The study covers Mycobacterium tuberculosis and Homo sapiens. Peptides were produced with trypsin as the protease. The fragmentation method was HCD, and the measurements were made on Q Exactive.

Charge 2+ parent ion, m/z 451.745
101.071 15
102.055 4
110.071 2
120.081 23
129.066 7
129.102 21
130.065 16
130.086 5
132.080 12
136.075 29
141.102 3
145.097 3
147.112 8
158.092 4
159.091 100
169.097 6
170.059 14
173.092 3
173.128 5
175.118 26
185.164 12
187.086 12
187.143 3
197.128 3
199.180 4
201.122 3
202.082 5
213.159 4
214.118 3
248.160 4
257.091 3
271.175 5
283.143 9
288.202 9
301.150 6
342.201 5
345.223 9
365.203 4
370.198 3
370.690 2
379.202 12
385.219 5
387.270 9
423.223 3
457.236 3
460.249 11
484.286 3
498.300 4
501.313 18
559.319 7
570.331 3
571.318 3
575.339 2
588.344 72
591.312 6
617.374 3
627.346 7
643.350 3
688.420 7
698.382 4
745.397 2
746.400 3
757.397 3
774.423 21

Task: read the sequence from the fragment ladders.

Precursor at m/z 451.745 and 2+, hence neutral mass 901.475 Da.

y series read C-terminus first; origin at water plus a proton (19.018):
y1 175.118: +156.100 = R
y2 288.202: +113.084 = L/I
y3 387.270: +99.068 = V
y4 501.313: +114.043 = N
y5 588.344: +87.031 = S
y6 774.423: +186.079 = W
End of the y ladder to MH+: 128.06 = a mass that would fit Q, or A + G

Reading, N- to C-terminus: (128.06 Da)WSNVLR (unresolved stretches are given as masses). L = Leu or Ile.

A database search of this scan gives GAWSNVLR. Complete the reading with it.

128.06: GA, 128.059 by calculation
The peptide's calculated mass is 901.477 Da.

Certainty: 99%
Matched peaks: imm(W) = 159.091, y5 = 588.344, y1 = 175.118, y6 = 774.423, y4 = 501.313, a2 = 101.071, y6-NH3²⁺ = 379.202, internal VL-CO = 185.164, y2 = 288.202, y3 = 387.270, b2 = 129.066, internal SNV = 301.150, y2-NH3 = 271.175, internal SN = 202.082, internal VL = 213.159, y1-NH3 = 158.092, y5-NH3 = 571.318, y4-NH3 = 484.286, internal NV = 214.118, y6-NH3 = 757.397, y5-H2O = 570.331